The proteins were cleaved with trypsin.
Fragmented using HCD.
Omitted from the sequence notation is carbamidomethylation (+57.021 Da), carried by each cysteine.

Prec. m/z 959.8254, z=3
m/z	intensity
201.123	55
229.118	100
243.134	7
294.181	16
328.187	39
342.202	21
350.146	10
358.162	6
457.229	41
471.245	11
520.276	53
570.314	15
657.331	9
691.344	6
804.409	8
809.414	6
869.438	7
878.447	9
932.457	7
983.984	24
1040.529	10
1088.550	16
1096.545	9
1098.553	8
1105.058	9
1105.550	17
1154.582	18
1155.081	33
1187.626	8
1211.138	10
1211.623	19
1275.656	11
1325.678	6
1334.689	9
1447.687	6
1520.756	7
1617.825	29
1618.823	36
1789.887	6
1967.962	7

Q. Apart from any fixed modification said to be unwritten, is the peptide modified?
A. No.

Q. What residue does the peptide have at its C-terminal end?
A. Lysine [K].

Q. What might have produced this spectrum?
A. DLVEIVELPDHPWFVGVQFHPEFK, almost certain

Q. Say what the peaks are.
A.
229.118: b2
201.123: a2
520.276: y4
457.229: b4
328.187: b3
1618.823: y13 isotope
1155.081: y19++ isotope
1617.825: y13
983.984: y16++
342.202: int. LVE
1154.582: y19++
1105.550: y18++ isotope
1088.550: y9
294.181: y2
570.314: b5
471.245: int. EIVE
1275.656: y21++
1211.138: y20++
1040.529: y17++
350.146: int. PDH
1105.058: y18++
1334.689: y11
1096.545: y18-NH3++
657.331: y5
804.409: y6
1187.626: y10
243.134: int. EI
869.438: y14-NH3++
1520.756: y12
932.457: y7
809.414: y13++